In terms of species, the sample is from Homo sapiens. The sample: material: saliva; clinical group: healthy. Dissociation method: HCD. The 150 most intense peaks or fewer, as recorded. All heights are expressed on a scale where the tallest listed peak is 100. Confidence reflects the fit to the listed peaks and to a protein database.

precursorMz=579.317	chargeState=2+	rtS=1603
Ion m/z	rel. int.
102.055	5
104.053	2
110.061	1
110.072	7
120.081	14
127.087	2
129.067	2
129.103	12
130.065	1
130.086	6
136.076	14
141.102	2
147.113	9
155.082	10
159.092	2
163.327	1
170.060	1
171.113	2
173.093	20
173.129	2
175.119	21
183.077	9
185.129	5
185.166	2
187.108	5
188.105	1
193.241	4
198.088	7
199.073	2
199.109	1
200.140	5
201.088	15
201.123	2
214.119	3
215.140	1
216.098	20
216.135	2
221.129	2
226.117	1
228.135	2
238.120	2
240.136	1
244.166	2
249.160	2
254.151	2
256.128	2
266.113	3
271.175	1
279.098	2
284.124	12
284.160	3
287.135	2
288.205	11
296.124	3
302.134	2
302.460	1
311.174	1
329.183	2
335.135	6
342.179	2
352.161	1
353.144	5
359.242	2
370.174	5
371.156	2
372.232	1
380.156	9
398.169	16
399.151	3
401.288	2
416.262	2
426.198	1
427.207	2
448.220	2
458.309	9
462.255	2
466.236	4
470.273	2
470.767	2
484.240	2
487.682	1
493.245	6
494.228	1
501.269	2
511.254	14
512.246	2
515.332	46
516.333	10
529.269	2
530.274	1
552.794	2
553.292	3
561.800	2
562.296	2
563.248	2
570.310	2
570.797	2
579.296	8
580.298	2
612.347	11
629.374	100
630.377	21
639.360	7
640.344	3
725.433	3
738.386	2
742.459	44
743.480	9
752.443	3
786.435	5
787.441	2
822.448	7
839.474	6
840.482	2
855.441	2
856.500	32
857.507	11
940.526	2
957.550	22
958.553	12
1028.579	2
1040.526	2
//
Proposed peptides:
1. EATNLNGGLLR | very high
Modified residues: none
Formula: C48H84N16O17
Share of listed intensity explained: 66%
Protein's organism: Homo sapiens
Measured neutral mass: 1156.619 Da
Matched peaks: 102.055 -> a1; 171.113 -> GL internal; 173.093 -> a2; 175.119 -> y1; 183.077 -> b2-H2O; 188.105 -> TN-CO internal; 198.088 -> TN-H2O internal; 200.140 -> NL-CO internal; 201.088 -> b2; 216.098 -> TN internal; 228.135 -> NL internal; 271.175 -> y2-NH3; 284.124 -> b3-H2O; 287.135 -> ATN internal; 288.205 -> y2; 302.134 -> b3; 311.174 -> TNL-H2O internal; 329.183 -> TNL internal; 342.179 -> NLN internal; 398.169 -> b4-H2O; 399.151 -> b4-NH3; 401.288 -> y3; 458.309 -> y4; 470.273 -> y9-H2O++; 470.767 -> y9-NH3++; 501.269 -> a5; 511.254 -> b5-H2O; 515.332 -> y5; 516.333 -> y5 13C; 529.269 -> b5; 570.310 -> precursor-H2O++; 570.797 -> precursor-NH3++; 612.347 -> y6-NH3; 629.374 -> y6; 630.377 -> y6 13C; 725.433 -> y7-NH3; 742.459 -> y7; 839.474 -> y8-NH3; 840.482 -> y8-NH3 13C; 856.500 -> y8; 857.507 -> y8 13C; 940.526 -> y9-NH3; 957.550 -> y9; 958.553 -> y9 13C; 1028.579 -> y10